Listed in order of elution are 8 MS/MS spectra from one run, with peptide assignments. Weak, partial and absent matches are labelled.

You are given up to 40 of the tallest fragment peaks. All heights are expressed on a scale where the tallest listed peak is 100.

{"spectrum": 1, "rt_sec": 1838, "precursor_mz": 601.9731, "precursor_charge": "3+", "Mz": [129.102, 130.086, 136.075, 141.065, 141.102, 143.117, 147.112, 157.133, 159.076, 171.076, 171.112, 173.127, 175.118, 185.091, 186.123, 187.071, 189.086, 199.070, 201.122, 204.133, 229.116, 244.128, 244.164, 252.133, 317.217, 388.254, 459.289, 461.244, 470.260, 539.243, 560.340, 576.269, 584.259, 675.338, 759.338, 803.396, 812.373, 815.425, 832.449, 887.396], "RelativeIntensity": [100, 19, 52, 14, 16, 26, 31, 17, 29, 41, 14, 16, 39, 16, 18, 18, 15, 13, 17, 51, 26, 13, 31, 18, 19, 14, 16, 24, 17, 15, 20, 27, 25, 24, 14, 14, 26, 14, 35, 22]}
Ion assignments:
175.118: y1
461.244: y4
576.269: y5
675.338: y6
803.396: y7
759.338: b6
887.396: b7
Rank 1: AC(cam)ERLEQLQVDASQR selected as M+1
Conf.: very likely

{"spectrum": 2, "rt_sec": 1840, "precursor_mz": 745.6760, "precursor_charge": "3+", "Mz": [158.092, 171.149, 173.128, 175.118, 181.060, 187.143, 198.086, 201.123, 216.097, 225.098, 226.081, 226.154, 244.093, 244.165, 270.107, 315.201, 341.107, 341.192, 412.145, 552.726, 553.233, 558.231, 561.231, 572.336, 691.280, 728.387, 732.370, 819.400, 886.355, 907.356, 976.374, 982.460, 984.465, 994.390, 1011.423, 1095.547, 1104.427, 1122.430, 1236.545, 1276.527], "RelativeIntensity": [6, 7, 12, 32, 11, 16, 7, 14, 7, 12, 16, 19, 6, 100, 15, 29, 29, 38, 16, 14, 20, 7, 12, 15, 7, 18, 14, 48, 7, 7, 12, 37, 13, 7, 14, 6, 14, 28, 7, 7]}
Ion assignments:
244.165: y2
315.201: y3
572.336: y6
732.370: y7
819.400: y8
982.460: y9
1095.547: y10
226.154: y2-H2O
225.098: b2-H2O
226.081: b2-NH3
341.107: b3-NH3
412.145: b4-NH3
553.233: b6-H2O
691.280: b7-NH3
907.356: b9-NH3
994.390: b10-NH3
1122.430: b11-NH3
561.231: b11-H2O(2+)
173.128: int(SL-CO)
198.086: int(SQ-H2O)
201.123: int(SL)
216.097: int(SQ)
Rank 1: QNDAAAHTDSQLYSC(cam)GSLAPK selected as M+1
Conf.: very likely

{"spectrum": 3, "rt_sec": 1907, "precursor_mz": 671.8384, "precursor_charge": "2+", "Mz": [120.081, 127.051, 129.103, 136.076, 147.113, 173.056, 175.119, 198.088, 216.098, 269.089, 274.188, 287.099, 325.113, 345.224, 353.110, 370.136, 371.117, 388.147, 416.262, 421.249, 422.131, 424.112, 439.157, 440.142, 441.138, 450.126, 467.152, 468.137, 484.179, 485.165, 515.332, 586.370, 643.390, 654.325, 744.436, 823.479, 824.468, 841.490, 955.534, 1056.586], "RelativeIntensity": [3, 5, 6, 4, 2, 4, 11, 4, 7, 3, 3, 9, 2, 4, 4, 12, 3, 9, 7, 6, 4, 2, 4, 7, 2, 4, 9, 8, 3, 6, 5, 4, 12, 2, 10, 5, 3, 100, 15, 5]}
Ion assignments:
175.119: y1
274.188: y2
345.224: y3
416.262: y4
515.332: y5
586.370: y6
643.390: y7
744.436: y8
841.490: y9
421.249: y9(2+)
955.534: y10
1056.586: y11
173.056: b2
287.099: b3
388.147: b4
823.479: y9-H2O
824.468: y9-NH3
269.089: b3-H2O
370.136: b4-H2O
371.117: b4-NH3
484.179: b5-H2O
485.165: b5-NH3
198.088: int(NT-H2O)
216.098: int(NT)
Rank 1: N(deam)GNTNPTGAVAAVR
Conf.: very likely

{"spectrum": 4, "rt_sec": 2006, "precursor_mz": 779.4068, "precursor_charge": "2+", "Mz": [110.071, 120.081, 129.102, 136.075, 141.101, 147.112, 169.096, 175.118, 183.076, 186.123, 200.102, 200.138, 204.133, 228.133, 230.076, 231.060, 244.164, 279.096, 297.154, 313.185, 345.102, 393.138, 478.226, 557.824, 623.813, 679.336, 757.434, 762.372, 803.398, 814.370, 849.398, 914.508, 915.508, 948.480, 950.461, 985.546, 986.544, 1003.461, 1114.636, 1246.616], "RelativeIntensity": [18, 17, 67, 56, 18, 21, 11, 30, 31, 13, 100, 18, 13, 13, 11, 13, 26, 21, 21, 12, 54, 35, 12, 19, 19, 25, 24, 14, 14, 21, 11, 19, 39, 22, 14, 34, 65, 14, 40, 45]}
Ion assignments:
175.118: y1
914.508: y8
985.546: y9
231.060: b2
345.102: b3
915.508: y8+i
986.544: y9+i
Rank 1: DDNVKAAQDQLLAR selected as M+1
Conf.: likely

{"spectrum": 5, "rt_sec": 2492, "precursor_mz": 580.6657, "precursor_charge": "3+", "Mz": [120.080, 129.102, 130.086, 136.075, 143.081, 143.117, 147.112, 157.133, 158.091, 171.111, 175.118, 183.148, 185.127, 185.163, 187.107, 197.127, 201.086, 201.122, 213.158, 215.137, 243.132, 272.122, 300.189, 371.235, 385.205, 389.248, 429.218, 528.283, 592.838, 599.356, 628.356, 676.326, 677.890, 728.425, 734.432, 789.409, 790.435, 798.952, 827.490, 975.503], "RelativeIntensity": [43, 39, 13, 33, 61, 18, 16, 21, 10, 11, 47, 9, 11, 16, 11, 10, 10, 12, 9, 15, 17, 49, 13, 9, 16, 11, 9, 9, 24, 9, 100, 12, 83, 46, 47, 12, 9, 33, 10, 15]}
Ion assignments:
175.118: y1
389.248: y3
728.425: y6
827.490: y7
592.838: y10(2+)
628.356: y11(2+)
677.890: y12(2+)
734.432: y13(2+)
798.952: y14(2+)
143.081: b2
272.122: b3
385.205: b4
158.091: y1-NH3
371.235: y3-H2O
790.435: y14-NH3(2+)
143.117: int(VA-CO)
171.111: int(VA)
185.163: int(LV-CO)
197.127: int(VP)
201.086: int(AE)
213.158: int(LV)
215.137: int(IT)
243.132: int(EL)
429.218: int(ASNR)
Rank 1: AAELVASNRVPIEITR selected as M+1
Conf.: near certain

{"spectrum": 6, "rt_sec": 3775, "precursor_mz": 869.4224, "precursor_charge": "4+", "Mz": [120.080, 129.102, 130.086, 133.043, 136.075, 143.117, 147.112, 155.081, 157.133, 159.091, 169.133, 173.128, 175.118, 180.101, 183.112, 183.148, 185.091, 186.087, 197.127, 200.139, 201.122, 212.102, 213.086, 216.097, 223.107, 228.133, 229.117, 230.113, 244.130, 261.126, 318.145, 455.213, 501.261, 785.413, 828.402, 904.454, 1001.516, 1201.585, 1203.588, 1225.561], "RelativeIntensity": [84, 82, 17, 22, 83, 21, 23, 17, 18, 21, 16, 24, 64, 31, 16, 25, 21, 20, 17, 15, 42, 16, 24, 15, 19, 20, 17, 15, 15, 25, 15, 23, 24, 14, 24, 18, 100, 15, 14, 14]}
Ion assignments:
175.118: y1
904.454: y8
1001.516: y9
501.261: y9(2+)
261.126: b2
318.145: b3
1201.585: b11
828.402: b15(2+)
197.127: b2-CH4SO
455.213: int(PLED)
133.043: imm C(cam)
Rank 1: LM(ox)GISVRPDDTPLEDVVC(cam)AGQSDPGNSC(cam)VVIR selected as M+2
Conf.: very likely

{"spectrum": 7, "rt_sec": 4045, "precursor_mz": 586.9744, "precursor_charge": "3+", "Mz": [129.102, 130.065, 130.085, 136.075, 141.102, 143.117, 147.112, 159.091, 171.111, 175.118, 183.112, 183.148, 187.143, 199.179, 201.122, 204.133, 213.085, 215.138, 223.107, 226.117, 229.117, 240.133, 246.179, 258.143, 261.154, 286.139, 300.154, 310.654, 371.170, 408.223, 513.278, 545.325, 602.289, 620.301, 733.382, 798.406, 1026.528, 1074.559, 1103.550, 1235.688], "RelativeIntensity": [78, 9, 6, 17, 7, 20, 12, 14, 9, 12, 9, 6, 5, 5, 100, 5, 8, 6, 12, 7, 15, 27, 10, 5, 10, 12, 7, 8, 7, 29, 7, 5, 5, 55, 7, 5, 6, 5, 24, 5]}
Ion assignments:
147.112: y1
246.179: y2
545.325: y5
1074.559: y10
130.085: y1-NH3
798.406: b15-NH3(2+)
129.102: a1
286.139: int(DAV)
300.154: int(LAD)
Rank 1: (cam)-VDDAVKDAETLLADVK
Conf.: long shot
Also possible: VDD(cam)AVKDAETLLADVK (long shot); VD(cam)DAVKDAETLLADVK (long shot)

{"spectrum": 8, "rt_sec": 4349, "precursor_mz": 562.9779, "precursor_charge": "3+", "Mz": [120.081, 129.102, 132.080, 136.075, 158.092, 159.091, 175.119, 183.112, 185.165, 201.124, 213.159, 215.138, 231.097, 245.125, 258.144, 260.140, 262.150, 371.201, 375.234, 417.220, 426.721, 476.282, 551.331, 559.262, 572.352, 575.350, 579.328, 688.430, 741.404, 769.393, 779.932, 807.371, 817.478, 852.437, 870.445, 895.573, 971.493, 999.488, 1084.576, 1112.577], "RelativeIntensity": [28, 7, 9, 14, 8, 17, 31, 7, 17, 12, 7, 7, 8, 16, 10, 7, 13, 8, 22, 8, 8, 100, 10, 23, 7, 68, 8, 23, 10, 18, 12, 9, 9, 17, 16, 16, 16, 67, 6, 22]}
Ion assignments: none
Rank 1: no peptide assigned

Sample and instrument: Derived from Phaeodactylum tricornutum. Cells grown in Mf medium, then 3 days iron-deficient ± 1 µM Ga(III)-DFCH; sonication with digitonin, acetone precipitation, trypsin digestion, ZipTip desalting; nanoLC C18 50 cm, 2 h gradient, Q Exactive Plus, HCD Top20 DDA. Sample details: material: cells. The protease used was trypsin. MS/MS acquired on Q Exactive Plus.